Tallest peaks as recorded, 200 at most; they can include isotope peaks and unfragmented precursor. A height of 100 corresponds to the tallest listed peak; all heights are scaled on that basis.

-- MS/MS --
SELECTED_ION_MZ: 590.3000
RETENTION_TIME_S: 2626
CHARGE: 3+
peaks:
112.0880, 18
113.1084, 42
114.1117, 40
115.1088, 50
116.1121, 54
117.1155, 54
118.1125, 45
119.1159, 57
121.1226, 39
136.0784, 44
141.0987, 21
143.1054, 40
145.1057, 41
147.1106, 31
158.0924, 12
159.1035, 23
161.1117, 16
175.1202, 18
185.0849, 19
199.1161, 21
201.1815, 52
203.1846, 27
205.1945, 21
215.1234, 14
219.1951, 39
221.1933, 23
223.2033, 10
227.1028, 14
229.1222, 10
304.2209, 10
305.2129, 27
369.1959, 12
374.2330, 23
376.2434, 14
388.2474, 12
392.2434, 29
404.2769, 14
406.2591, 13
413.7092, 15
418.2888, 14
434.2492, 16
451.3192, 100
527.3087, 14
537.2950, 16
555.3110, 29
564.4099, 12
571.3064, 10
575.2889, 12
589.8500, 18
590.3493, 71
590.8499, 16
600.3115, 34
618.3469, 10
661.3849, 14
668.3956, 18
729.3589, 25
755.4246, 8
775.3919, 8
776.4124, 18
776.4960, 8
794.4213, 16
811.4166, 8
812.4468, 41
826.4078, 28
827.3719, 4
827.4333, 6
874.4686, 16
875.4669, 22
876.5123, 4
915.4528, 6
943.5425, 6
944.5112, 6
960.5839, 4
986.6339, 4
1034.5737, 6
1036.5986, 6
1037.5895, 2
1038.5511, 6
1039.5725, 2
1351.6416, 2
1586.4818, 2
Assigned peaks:
mz,ion
451.32,y1 +K(itraq8)
600.31,y2 +C(mmts)
729.36,y3 +E
826.41,y4 +P
413.71,y4++
392.24,b1 +(itraq8)-S
555.31,b2 +Y
668.40,b3 +L
755.42,b4 +S
812.45,b5 +G
537.30,b2-H2O
527.31,a2
136.08,Y immonium
305.21,intact tag
113.11,reporter
114.11,reporter
115.11,reporter
116.11,reporter
117.12,reporter
118.11,reporter
119.12,reporter
121.12,reporter
Putative IDs:
1) (itraq8)-SYLSGMPEC(mmts)K(itraq8), probability 99%
PTMs: an iTRAQ 8-plex tag on the N-terminus, methylthio (MMTS) blocking on C9 and an iTRAQ 8-plex tag on K10; Molecular formula: C62[13C]14H125N17[15N]2O22S3; Calculated mass: 1767.8819 Da; Mass error: -2.1 ppm; Source protein: AP-2 complex subunit mu (AP2M1, Q96CW1); Position in protein: 204-213; Protein's organism: Homo sapiens; Measured neutral mass: 1767.878 Da

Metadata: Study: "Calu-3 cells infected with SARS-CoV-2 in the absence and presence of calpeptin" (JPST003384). Sample from Homo sapiens. Recorded for this sample: strain: Calu-3; material: cells. The enzyme used for digestion was trypsin. The experiment used TripleTOF 5600 as its mass spectrometer.